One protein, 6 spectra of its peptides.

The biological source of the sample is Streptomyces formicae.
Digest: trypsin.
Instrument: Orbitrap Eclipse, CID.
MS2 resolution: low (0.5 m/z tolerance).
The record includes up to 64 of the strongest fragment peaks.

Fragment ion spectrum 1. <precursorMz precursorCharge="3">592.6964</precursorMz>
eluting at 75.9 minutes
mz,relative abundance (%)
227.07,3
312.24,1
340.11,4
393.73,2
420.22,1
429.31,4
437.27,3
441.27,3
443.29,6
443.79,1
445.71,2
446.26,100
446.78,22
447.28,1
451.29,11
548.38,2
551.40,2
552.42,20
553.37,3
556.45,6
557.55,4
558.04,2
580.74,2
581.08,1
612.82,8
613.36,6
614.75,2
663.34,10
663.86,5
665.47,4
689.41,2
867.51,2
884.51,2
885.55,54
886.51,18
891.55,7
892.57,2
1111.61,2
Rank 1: (+304.21)-IVDGPVPEITK(+304.21) (confidence 0.99)
Ion assignments:
393.73  b5++
437.27  y5-H2O++
443.29  b6++
446.26  y5++
451.29  y1+
552.42  y2+
553.37  y2+ 13C
556.45  b8++
612.82  b9++
663.34  b10++
665.47  y3+
689.41  b4+
885.55  b6+
886.51  b6+ 13C
891.55  y5+
892.57  y5+ 13C
1111.61  b8+

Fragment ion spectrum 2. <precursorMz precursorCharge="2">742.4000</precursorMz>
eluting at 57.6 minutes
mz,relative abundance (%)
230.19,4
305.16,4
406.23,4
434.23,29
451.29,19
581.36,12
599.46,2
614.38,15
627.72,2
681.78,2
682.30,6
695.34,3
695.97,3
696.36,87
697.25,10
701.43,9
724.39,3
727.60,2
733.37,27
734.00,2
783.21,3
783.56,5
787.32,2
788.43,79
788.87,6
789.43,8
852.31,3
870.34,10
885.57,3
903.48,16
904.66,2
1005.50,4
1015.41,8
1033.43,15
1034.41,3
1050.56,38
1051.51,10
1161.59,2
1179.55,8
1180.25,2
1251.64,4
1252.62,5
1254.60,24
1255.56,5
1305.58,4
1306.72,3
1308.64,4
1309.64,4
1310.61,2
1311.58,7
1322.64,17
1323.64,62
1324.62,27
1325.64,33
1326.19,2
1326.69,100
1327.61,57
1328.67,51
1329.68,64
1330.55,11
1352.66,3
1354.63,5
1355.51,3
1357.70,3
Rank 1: (+304.21)-EFDSSYK(+304.21) (confidence 0.99)
Ion assignments:
406.23  a1+
434.23  b1+
451.29  y1+
581.36  b2+
614.38  y2+
696.36  b3+
697.25  b3+ 13C
701.43  y3+
733.37  precursor-H2O++
788.43  y4+
852.31  b5-H2O+
870.34  b5+
885.57  y5-H2O+
903.48  y5+
904.66  y5+ 13C
1005.50  a6+
1015.41  b6-H2O+
1033.43  b6+
1034.41  b6+ 13C
1050.56  y6+
1051.51  y6+ 13C

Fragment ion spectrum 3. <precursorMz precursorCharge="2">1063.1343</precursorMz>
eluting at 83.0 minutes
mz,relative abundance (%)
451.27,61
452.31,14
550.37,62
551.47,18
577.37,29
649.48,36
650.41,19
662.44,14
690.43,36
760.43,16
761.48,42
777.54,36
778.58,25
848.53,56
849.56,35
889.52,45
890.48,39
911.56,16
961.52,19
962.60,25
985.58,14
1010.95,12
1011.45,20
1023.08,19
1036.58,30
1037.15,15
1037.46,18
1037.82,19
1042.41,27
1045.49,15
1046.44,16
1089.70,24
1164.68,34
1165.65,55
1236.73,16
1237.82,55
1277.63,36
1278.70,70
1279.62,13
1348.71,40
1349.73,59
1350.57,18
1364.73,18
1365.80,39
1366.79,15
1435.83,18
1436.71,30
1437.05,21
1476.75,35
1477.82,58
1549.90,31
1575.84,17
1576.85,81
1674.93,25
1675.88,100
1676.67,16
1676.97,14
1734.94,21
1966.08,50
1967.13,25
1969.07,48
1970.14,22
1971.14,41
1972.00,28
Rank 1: (+304.21)-SGQLAQFQLAQVVK(+304.21) (confidence 0.99)
Ion assignments:
451.27  y1+
452.31  y1+ 13C
550.37  y2+
551.47  y2+ 13C
577.37  b3+
649.48  y3+
650.41  y3+ 13C
662.44  a4+
690.43  b4+
760.43  y4-NH3+
761.48  b5+
777.54  y4+
848.53  y5+
849.56  y5+ 13C
889.52  b6+
961.52  y6+
1036.58  b7+
1089.70  y7+
1164.68  b8+
1236.73  y8+
1277.63  b9+
1348.71  b10+
1364.73  y9+
1435.83  y10+
1476.75  b11+
1575.84  b12+
1674.93  b13+
1676.97  y12+

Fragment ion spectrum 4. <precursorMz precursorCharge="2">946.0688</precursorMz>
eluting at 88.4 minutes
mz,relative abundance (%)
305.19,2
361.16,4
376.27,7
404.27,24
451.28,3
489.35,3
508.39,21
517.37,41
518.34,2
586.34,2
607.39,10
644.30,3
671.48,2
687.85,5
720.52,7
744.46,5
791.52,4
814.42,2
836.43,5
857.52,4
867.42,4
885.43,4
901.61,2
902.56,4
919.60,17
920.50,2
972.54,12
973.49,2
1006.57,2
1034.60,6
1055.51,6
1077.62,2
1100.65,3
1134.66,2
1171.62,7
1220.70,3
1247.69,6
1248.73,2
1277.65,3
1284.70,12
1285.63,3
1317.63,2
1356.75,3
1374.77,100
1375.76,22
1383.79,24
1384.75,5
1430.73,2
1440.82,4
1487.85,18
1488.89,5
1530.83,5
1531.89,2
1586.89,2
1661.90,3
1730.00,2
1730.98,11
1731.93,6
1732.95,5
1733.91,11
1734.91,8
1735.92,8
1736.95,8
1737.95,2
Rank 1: (+304.21)-VIPGWDQALVGK(+304.21) (confidence 0.99)
Ion assignments:
376.27  a1+
404.27  b1+
451.28  y1+
489.35  a2+
508.39  y2+
517.37  b2+
518.34  b2+ 13C
586.34  a3+
607.39  y3+
671.48  b4+
687.85  y10++
720.52  y4+
744.46  y11++
791.52  y5+
857.52  b5+
901.61  y6-H2O+
902.56  y6-NH3+
919.60  y6+
920.50  y6+ 13C
972.54  b6+
973.49  b6+ 13C
1034.60  y7+
1100.65  b7+
1171.62  b8+
1220.70  y8+
1277.65  y9+
1284.70  b9+
1285.63  b9+ 13C
1356.75  y10-H2O+
1374.77  y10+
1375.76  y10+ 13C
1383.79  b10+
1384.75  b10+ 13C
1440.82  b11+
1487.85  y11+
1488.89  y11+ 13C

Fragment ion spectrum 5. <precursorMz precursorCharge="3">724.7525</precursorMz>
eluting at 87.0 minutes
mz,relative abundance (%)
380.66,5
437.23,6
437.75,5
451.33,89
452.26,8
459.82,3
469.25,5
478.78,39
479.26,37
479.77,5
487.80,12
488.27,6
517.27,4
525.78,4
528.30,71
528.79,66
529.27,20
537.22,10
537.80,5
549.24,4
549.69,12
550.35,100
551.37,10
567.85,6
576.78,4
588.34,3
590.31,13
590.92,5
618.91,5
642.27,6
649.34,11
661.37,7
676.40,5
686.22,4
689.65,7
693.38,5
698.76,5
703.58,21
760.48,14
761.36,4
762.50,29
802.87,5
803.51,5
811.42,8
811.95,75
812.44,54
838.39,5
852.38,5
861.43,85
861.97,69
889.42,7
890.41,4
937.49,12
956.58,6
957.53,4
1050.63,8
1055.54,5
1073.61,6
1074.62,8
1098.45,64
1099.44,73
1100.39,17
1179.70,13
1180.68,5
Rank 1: (+304.21)-LVASYVLEGDGDVVK(+304.21) (confidence 0.99)
Ion assignments:
451.33  y1+
452.26  y1+ 13C
525.78  b7++
550.35  y2+
551.37  y2+ 13C
588.34  b3+
590.31  b8++
649.34  y3+
676.40  b10++
762.50  b12++
811.95  b13++
838.39  b5+
861.43  b14++
937.49  b6+
1050.63  b7+
1179.70  b8+
1180.68  b8+ 13C

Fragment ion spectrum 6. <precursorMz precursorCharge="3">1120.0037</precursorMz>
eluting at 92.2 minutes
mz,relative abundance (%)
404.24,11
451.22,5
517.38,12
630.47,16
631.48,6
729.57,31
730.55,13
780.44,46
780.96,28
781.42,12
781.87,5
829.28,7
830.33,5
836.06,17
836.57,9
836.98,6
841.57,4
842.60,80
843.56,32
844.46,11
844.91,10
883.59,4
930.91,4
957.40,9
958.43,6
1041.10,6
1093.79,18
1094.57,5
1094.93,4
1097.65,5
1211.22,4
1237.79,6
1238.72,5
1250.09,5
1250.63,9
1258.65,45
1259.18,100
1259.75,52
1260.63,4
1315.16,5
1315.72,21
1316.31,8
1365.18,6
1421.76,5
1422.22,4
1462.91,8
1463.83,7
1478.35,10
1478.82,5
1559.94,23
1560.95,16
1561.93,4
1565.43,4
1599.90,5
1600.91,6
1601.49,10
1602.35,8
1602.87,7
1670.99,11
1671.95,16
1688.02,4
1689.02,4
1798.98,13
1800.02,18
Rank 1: (+304.21)-VLIVIPPELGYGDQPPQGSPIK(+304.21)K(+304.21) (confidence 0.99)
Ion assignments:
404.24  b1+
451.22  y1+
517.38  b2+
630.47  b3+
631.48  b3+ 13C
729.57  b4+
730.55  b4+ 13C
780.44  y9++
836.06  b13++
842.60  b5+
843.56  b5+ 13C
844.91  y10++
883.59  y2+
1093.79  y4+
1237.79  y6+
1238.72  y6+ 13C
1259.18  y18++
1315.72  y19++
1462.91  y8+
1463.83  y8+ 13C
1478.35  y22++
1559.94  y9+
1560.95  y9+ 13C
1670.99  b13+
1688.02  y10+
1689.02  y10+ 13C
1798.98  b14+
1800.02  b14+ 13C

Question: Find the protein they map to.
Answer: peptidylprolyl isomerase (KY5_1441c, A0A291Q428).

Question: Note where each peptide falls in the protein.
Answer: IVDGPVPEITK (48-58), VIPGWDQALVGK (132-143), LVASYVLEGDGDVVK (228-242), EFDSSYK (261-267), SGQLAQFQLAQVVK (268-281), VLIVIPPELGYGDQPPQGSPIKK (296-318).

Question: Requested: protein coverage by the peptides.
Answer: A total of 82 of 331 residues (25%).